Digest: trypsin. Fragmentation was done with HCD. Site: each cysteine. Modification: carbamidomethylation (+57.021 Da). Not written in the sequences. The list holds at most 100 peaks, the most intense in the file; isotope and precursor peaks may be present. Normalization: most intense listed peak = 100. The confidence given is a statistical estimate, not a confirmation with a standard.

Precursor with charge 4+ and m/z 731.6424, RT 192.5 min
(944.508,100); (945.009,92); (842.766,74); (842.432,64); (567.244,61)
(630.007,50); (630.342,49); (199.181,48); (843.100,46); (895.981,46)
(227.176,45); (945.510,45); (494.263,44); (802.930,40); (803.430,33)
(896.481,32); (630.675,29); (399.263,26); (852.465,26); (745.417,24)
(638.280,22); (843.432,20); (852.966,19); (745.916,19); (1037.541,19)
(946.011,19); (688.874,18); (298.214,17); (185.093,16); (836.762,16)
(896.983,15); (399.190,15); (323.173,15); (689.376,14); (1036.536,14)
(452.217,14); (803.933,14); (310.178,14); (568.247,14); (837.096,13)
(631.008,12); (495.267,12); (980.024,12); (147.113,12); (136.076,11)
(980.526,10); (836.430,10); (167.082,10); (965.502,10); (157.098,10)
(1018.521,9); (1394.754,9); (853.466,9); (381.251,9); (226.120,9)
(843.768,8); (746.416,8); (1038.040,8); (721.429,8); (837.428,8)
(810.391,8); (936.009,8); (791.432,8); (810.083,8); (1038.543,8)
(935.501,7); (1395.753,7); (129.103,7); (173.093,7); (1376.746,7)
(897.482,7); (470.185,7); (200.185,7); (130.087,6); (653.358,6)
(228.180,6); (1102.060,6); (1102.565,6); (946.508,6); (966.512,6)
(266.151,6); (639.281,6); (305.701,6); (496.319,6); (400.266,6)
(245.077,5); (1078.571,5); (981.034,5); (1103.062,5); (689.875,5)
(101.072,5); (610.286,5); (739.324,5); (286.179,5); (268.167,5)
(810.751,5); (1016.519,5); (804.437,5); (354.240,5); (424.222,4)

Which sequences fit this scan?
ILATPPQEDAPSVDIANIRMPSLPSYK [almost certain]

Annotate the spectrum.
101.072: immonium Q; 129.103: y1-H2O; 130.087: y1-NH3; 136.076: immonium Y; 147.113: y1; 157.098: int(PS-CO); 167.082: int(PS-H2O); 173.093: int(AT); 185.093: int(PS); 199.181: a2; 200.185: a2 M+1; 226.120: int(PQ); 227.176: b2; 228.180: b2 M+1; 245.077: int(ED); 268.167: int(LAT-H2O); 286.179: int(LAT); 298.214: b3; 310.178: y2; 323.173: int(PPQ); 381.251: b4-H2O; 399.190: int(PSVD); 399.263: b4; 400.266: b4 M+1; 424.222: int(TPPQ); 452.217: int(PPQE); 494.263: y4; 495.267: y4 M+1; 496.319: b5; 567.244: int(PPQED); 568.247: int(PPQED) M+1; 630.007: y17³⁺; 630.342: y17³⁺ M+1; 630.675: y17³⁺ M+2; 631.008: y17³⁺ M+3; 638.280: int(PPQEDA); 639.281: int(PPQEDA) M+1; 653.358: y11²⁺; 688.874: y12²⁺; 689.376: y12²⁺ M+1; 689.875: y12²⁺ M+2; 721.429: b7; 745.417: y13²⁺; 745.916: y13²⁺ M+1; 746.416: y13²⁺ M+2; 791.432: y7; 802.930: y14²⁺; 803.430: y14²⁺ M+1; 803.933: y14²⁺ M+2; 804.437: y14²⁺ M+3; 810.083: y22³⁺; 842.432: y23³⁺; 842.766: y23³⁺ M+1; 843.100: y23³⁺ M+2; 843.432: y23³⁺ M+3; 852.465: y15²⁺; 852.966: y15²⁺ M+1; 853.466: y15²⁺ M+2; 895.981: y16²⁺; 896.481: y16²⁺ M+1; 896.983: y16²⁺ M+2; 897.482: y16²⁺ M+3; 935.501: y17-H2O²⁺; 936.009: y17-H2O²⁺ M+1; 944.508: y17²⁺; 945.009: y17²⁺ M+1; 945.510: y17²⁺ M+2; 946.011: y17²⁺ M+3; 965.502: b9; 966.512: b9 M+1; 980.024: y18²⁺; 980.526: y18²⁺ M+1; 981.034: y18²⁺ M+2; 1018.521: b10-H2O; 1036.536: b10; 1037.541: y19²⁺; 1038.040: y19²⁺ M+1; 1038.543: y19²⁺ M+2; 1078.571: y9; 1102.060: y20²⁺; 1102.565: y20²⁺ M+1; 1103.062: y20²⁺ M+2; 1376.746: y12

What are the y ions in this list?
y1, y2, y4, y7, y9, y11, y12, y13, y14, y15, y16, y17, y18, y19, y20, y22 and y23.